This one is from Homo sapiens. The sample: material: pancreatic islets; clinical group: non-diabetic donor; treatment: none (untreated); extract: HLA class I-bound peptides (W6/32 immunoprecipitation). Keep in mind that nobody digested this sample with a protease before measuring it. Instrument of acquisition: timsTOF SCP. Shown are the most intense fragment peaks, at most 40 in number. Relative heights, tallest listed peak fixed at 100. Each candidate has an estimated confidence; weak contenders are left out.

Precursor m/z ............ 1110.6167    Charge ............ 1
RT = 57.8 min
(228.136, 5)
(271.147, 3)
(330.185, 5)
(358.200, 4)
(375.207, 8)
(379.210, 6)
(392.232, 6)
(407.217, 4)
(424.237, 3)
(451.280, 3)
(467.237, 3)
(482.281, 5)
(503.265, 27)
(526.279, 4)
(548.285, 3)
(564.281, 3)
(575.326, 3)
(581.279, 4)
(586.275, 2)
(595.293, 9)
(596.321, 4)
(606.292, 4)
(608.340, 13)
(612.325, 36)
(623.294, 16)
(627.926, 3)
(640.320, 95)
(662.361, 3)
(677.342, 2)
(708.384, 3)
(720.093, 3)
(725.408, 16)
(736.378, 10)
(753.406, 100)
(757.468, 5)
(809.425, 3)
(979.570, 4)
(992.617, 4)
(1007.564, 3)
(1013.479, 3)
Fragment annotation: 228.136 b2; 358.200 y3; 375.207 b3; 379.210 int(QHL); 503.265 b4; 526.279 int(LFQH); 608.340 y5; 612.325 a5; 623.294 b5-NH3; 640.320 b5; 725.408 a6; 753.406 b6
Plausible peptides:
  NLFQHLPEL [98%]
Explained intensity: 75%
Backbone bonds with an ion: 5 of 8
Protein: Neurobeachin-like protein 1 (NBEAL1, Q6ZS30)
Taxon: Homo sapiens